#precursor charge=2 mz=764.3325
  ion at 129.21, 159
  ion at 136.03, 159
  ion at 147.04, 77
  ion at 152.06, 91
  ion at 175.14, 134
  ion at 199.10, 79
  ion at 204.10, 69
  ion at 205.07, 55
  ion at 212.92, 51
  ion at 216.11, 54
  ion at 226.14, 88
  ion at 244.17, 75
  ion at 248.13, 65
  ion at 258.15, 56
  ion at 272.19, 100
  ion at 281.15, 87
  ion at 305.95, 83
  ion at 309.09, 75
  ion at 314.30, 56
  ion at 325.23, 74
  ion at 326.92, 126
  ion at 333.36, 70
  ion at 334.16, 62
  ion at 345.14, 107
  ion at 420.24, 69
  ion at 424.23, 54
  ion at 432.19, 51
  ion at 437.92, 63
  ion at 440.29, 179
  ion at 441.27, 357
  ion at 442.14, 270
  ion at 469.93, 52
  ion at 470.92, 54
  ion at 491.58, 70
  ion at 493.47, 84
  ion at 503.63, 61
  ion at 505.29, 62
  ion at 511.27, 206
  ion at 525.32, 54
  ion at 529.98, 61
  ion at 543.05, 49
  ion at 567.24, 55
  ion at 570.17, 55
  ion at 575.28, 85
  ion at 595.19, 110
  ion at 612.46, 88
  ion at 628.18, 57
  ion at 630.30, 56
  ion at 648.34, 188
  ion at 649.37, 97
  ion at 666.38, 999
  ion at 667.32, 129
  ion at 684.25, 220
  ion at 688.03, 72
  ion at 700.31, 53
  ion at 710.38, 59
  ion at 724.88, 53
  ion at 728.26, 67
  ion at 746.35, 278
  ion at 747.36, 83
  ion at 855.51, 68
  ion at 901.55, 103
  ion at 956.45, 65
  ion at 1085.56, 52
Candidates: no confident match
Precursor neutral mass: 1526.650 Da

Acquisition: The sample originates from Mus musculus. Tandem mass spectra were obtained on Orbitrap Fusion Lumos. Expect fragment mass errors of up to 0.5 m/z.